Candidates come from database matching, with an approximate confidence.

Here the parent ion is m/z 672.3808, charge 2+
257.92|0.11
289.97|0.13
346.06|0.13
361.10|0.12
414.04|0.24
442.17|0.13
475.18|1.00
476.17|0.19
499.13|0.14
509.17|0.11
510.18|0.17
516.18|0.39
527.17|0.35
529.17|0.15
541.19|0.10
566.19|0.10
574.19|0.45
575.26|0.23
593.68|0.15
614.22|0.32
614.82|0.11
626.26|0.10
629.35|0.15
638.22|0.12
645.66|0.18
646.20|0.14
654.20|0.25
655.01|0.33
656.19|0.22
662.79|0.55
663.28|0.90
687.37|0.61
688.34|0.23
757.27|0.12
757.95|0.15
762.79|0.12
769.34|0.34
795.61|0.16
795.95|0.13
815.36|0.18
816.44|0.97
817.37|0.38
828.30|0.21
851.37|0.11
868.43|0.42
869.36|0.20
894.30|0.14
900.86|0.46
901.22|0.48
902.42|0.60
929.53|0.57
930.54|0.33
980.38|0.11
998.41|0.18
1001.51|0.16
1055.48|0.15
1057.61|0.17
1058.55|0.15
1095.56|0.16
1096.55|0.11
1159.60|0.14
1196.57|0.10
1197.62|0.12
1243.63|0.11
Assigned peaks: 663.28: prec-H2O++ | 902.42: y10 | 516.18: y6 | 414.04: a5 | 828.30: b9 | 998.41: b11 | 815.36: y9 | 1001.51: y11 | 529.17: b6 | 1055.48: b12 | 629.35: y7 | 1159.60: y13 | 499.13: y6-NH3 | 346.06: y4 | 442.17: b5 | 1197.62: b14 | 980.38: b11-H2O | 626.26: b7-H2O
Likeliest peptide: ALSAVSDALGLGAAK - high
Share of listed intensity explained: 26% | Bonds covered: 9 of 14 | Precursor neutral mass: 1342.747 Da | Residues the ladder does not order: A1-L2, S3-A4, D7-A8, G10-L11

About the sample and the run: Sample source (organism): Rhizobium cf. leguminosarum. Recorded for this sample: material: whole cell lysate; treatment: sulfoquinovose. The enzyme used for digestion was trypsin. Spectra were acquired by CID fragmentation; the instrument was LTQ Orbitrap Elite. Expect fragment mass errors of up to 0.5 m/z.